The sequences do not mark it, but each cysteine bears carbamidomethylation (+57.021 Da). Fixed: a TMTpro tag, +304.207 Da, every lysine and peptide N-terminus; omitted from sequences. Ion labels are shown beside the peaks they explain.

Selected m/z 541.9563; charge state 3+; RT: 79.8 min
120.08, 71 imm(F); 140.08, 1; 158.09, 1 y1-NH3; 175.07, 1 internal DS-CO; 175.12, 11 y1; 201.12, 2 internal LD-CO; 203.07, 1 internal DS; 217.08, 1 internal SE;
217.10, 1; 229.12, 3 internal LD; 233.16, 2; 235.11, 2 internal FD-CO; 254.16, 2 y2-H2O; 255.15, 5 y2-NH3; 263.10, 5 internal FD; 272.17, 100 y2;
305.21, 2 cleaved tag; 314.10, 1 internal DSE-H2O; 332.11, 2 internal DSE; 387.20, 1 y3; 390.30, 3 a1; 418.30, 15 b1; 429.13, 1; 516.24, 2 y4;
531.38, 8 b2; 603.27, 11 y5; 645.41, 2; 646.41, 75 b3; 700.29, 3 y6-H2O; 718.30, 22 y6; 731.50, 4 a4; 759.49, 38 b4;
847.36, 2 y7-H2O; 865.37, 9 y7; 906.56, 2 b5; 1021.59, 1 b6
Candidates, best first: {"LLDLFDSEDPR": 0.99}
Mods: only the fixed ones
Molecular formula: C66[13C]7H115N15[15N]2O24
Calculated monoisotopic mass: 1622.8476 Da
Mass error: -0.4 ppm
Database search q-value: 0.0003
Source protein: Serine/threonine-protein phosphatase 2A 56 kDa regulatory subunit (Ppp2r5d, Q7TNL5)
Position in protein: 236-246
Organism: Mus musculus
Measured neutral mass: 1622.847 Da
Stretches of unproven order: none

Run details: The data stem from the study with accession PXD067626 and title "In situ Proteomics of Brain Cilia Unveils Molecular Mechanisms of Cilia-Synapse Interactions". The material is from Mus musculus. Recorded for this sample: extract: streptavidin-enriched biotinylated proteins; fraction: fraction 5. The peptides result from digestion with trypsin. The technique used to fragment the peptides was HCD.